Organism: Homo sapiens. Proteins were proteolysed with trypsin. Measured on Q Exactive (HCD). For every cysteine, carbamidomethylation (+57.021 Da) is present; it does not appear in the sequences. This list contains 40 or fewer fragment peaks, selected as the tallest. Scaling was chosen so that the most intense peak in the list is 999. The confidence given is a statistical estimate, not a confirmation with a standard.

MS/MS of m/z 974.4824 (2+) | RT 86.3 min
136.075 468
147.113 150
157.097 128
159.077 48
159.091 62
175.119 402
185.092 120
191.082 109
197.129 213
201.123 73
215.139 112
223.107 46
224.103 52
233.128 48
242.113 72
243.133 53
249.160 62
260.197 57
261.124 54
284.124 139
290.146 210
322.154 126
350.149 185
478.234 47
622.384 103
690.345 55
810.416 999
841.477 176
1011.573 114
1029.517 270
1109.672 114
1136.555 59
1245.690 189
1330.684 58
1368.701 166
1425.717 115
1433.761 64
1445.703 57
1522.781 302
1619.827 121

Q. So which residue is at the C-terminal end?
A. Arginine, R.

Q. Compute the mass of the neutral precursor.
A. 1946.950 Da, calculated as (m/z − 1.00728) × 2.

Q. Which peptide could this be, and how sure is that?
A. SPGSPPGPELPIETALDDR
Estimated confidence: 90%
Alternatives: none

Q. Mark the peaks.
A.
175.119	y1
290.146	y2
690.345	y6
1029.517	y9
1368.701	y12
1425.717	y13
1522.781	y14
1619.827	y15
810.416	y15++
185.092	b2
242.113	b3
224.103	b3-H2O
157.097	a2
215.139	internal-EL-CO
243.133	internal-EL
284.124	internal-GPE